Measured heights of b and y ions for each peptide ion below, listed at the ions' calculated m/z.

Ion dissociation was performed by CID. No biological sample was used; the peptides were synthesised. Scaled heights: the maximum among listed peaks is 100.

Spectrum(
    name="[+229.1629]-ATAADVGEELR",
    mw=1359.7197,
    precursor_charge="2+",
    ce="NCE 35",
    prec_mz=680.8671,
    peaks=[
    (288.20, 10, "y2"),
    (301.21, 8, "b1"),
    (302.16, 1, "y5 2+"),
    (402.26, 6, "b2"),
    (417.25, 10, "y3"),
    (473.29, 9, "b3"),
    (544.33, 9, "b4"),
    (546.29, 4, "y4"),
    (603.31, 5, "y5"),
    (659.36, 100, "b5"),
    (702.38, 94, "y6"),
    (758.42, 13, "b6"),
    (815.45, 7, "b7"),
    (817.41, 7, "y7"),
    (888.44, 7, "y8"),
    (944.49, 18, "b8"),
    (959.48, 7, "y9"),
    (1060.53, 13, "y10"),
    (1073.53, 18, "b9"),
    (1186.62, 9, "b10")
]
)

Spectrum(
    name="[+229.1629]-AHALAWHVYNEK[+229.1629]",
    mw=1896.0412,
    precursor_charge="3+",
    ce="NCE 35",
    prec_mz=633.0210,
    peaks=[
    (219.64, 1, "b2 2+"),
    (301.21, 1, "b1"),
    (311.70, 1, "b4 2+"),
    (347.22, 5, "b5 2+"),
    (376.28, 12, "y1"),
    (438.27, 2, "b2"),
    (440.26, 7, "b6 2+"),
    (505.32, 9, "y2"),
    (509.30, 100, "b3"),
    (509.78, 25, "y6 2+"),
    (558.32, 60, "b8 2+"),
    (602.82, 6, "y7 2+"),
    (619.36, 25, "y3"),
    (622.39, 7, "b4"),
    (639.85, 4, "b9 2+"),
    (693.42, 18, "b5"),
    (694.88, 8, "y9 2+"),
    (696.87, 10, "b10 2+"),
    (730.40, 2, "y10 2+"),
    (761.39, 10, "b11 2+"),
    (782.42, 72, "y4"),
    (798.93, 2, "y11 2+"),
    (879.50, 27, "b6"),
    (881.49, 32, "y5"),
    (1016.56, 2, "b7"),
    (1018.55, 5, "y6")
]
)

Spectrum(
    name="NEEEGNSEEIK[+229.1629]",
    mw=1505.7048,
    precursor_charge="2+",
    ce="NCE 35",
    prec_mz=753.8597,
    peaks=[
    (244.09, 9, "b2"),
    (373.14, 14, "b3"),
    (376.28, 100, "y1"),
    (417.74, 2, "y5 2+"),
    (489.36, 47, "y2"),
    (502.18, 23, "b4"),
    (503.27, 3, "y7 2+"),
    (559.20, 6, "b5"),
    (567.80, 4, "y8 2+"),
    (618.40, 49, "y3"),
    (632.32, 45, "y9 2+"),
    (673.24, 13, "b6"),
    (696.84, 6, "y10 2+"),
    (747.45, 25, "y4"),
    (760.27, 2, "b7"),
    (834.48, 39, "y5"),
    (889.32, 12, "b8"),
    (948.52, 15, "y6"),
    (1005.54, 53, "y7"),
    (1018.36, 17, "b9"),
    (1131.44, 40, "b10"),
    (1134.58, 25, "y8"),
    (1263.63, 9, "y9")
]
)

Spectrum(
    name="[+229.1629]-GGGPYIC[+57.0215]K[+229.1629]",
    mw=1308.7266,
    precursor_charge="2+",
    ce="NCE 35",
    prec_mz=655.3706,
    peaks=[
    (287.19, 13, "b1"),
    (344.21, 15, "b2"),
    (376.28, 77, "y1"),
    (401.23, 39, "b3"),
    (406.73, 4, "y4 2+"),
    (455.26, 10, "y5 2+"),
    (483.77, 21, "y6 2+"),
    (498.29, 12, "b4"),
    (512.28, 5, "y7 2+"),
    (536.31, 100, "y2"),
    (649.39, 23, "y3"),
    (661.35, 35, "b5"),
    (774.43, 64, "b6"),
    (812.45, 13, "y4"),
    (909.51, 51, "y5"),
    (934.47, 30, "b7"),
    (966.53, 39, "y6"),
    (1023.55, 20, "y7")
]
)

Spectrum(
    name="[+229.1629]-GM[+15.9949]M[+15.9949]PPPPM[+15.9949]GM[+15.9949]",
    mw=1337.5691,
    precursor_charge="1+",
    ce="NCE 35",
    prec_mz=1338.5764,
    peaks=[
    (434.23, 4, "b2"),
    (467.16, 1, "y4"),
    (564.22, 6, "y5"),
    (581.26, 12, "b3"),
    (661.27, 14, "y6"),
    (678.32, 9, "b4"),
    (758.32, 100, "y7"),
    (775.37, 2, "b5"),
    (872.42, 1, "b6"),
    (905.36, 6, "y8"),
    (1052.39, 19, "y9"),
    (1116.51, 22, "b8"),
    (1173.53, 25, "b9")
]
)

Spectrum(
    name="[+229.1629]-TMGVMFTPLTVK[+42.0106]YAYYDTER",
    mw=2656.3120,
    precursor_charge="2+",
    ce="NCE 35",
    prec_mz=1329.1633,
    peaks=[
    (405.21, 10, "y3"),
    (462.26, 9, "b2"),
    (519.28, 34, "b3"),
    (520.24, 10, "y4"),
    (618.35, 59, "b4"),
    (675.32, 2, "y10 2+"),
    (683.30, 7, "y5"),
    (725.85, 9, "y11 2+"),
    (749.39, 63, "b5"),
    (782.39, 2, "y12 2+"),
    (789.44, 5, "b12 2+"),
    (830.91, 2, "y13 2+"),
    (846.36, 13, "y6"),
    (870.97, 4, "b13 2+"),
    (881.44, 10, "y14 2+"),
    (896.46, 60, "b6"),
    (906.49, 4, "b14 2+"),
    (917.40, 21, "y7"),
    (954.97, 21, "y15 2+"),
    (988.02, 5, "b15 2+"),
    (997.50, 74, "b7"),
    (1020.49, 5, "y16 2+"),
    (1069.55, 8, "b16 2+"),
    (1080.46, 25, "y8"),
    (1094.56, 7, "b8"),
    (1098.54, 8, "y18 2+"),
    (1164.06, 6, "y19 2+"),
    (1177.59, 5, "b18 2+"),
    (1207.64, 21, "b9"),
    (1242.11, 6, "b19 2+"),
    (1250.57, 43, "y9"),
    (1308.69, 20, "b10"),
    (1349.64, 14, "y10"),
    (1407.76, 8, "b11"),
    (1450.68, 18, "y11"),
    (1563.77, 5, "y12"),
    (1577.86, 13, "b12"),
    (1660.82, 100, "y13"),
    (1740.93, 6, "b13"),
    (1761.87, 31, "y14"),
    (1811.96, 6, "b14"),
    (1908.94, 20, "y15"),
    (1975.03, 4, "b15")
]
)

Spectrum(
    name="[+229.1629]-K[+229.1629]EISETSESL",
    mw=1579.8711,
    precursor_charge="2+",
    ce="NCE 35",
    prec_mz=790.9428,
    peaks=[
    (523.32, 18, "b5 2+"),
    (573.84, 19, "b6 2+"),
    (587.43, 4, "b1"),
    (617.36, 26, "b7 2+"),
    (681.88, 100, "b8 2+"),
    (716.47, 24, "b2"),
    (725.40, 63, "b9 2+"),
    (829.55, 6, "b3"),
    (916.59, 4, "b4"),
    (1045.63, 8, "b5"),
    (1146.68, 3, "b6"),
    (1233.71, 2, "b7"),
    (1362.75, 1, "b8")
]
)

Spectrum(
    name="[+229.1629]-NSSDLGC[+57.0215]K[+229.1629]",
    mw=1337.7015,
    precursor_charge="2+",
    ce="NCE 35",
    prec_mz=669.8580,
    peaks=[
    (344.21, 10, "b1"),
    (353.71, 6, "y4 2+"),
    (376.28, 16, "y1"),
    (431.25, 13, "b2"),
    (454.74, 4, "y6 2+"),
    (498.26, 2, "y7 2+"),
    (518.28, 7, "b3"),
    (536.31, 13, "y2"),
    (593.33, 19, "y3"),
    (633.30, 100, "b4"),
    (706.41, 86, "y4"),
    (746.39, 8, "b5"),
    (803.41, 9, "b6"),
    (821.44, 8, "y5"),
    (908.47, 17, "y6"),
    (963.44, 7, "b7"),
    (995.50, 18, "y7")
]
)

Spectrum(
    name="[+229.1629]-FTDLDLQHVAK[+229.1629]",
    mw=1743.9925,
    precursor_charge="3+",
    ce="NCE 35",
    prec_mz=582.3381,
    peaks=[
    (342.22, 26, "y4 2+"),
    (376.28, 12, "y1"),
    (377.24, 4, "b1"),
    (406.25, 1, "y5 2+"),
    (447.31, 100, "y2"),
    (462.80, 20, "y6 2+"),
    (478.29, 2, "b2"),
    (520.31, 1, "y7 2+"),
    (546.38, 44, "y3"),
    (593.31, 15, "b3"),
    (600.32, 45, "b8 2+"),
    (649.85, 54, "b9 2+"),
    (683.44, 18, "y4"),
    (684.89, 7, "y10 2+"),
    (685.37, 13, "b10 2+"),
    (706.40, 5, "b4"),
    (811.50, 1, "y5"),
    (821.42, 37, "b5"),
    (934.51, 9, "b6"),
    (1062.57, 28, "b7")
]
)

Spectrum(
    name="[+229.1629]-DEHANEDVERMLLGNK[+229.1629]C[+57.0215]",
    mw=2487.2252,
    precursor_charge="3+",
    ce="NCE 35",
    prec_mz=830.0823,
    peaks=[
    (345.20, 18, "b1"),
    (398.69, 2, "b5 2+"),
    (410.73, 1, "y5 2+"),
    (463.21, 2, "b6 2+"),
    (474.24, 12, "b2"),
    (520.73, 8, "b7 2+"),
    (532.79, 1, "y7 2+"),
    (536.31, 6, "y2"),
    (570.26, 3, "b8 2+"),
    (611.30, 35, "b3"),
    (634.78, 4, "b9 2+"),
    (650.35, 6, "y3"),
    (675.37, 3, "y9 2+"),
    (682.34, 11, "b4"),
    (707.37, 29, "y4"),
    (712.83, 10, "b10 2+"),
    (724.90, 100, "y10 2+"),
    (778.35, 13, "b11 2+"),
    (782.41, 24, "y11 2+"),
    (796.38, 10, "b5"),
    (820.45, 14, "y5"),
    (834.90, 2, "b12 2+"),
    (846.93, 4, "y12 2+"),
    (891.44, 5, "b13 2+"),
    (903.96, 6, "y13 2+"),
    (919.95, 2, "b14 2+"),
    (925.42, 11, "b6"),
    (933.54, 10, "y6"),
    (939.47, 12, "y14 2+"),
    (976.97, 7, "b15 2+"),
    (1008.00, 17, "y15 2+"),
    (1040.45, 43, "b7"),
    (1064.58, 16, "y7"),
    (1072.52, 29, "y16 2+"),
    (1139.52, 4, "b8"),
    (1155.60, 2, "b16 2+"),
    (1220.68, 2, "y8"),
    (1268.56, 7, "b9"),
    (1448.79, 2, "y10")
]
)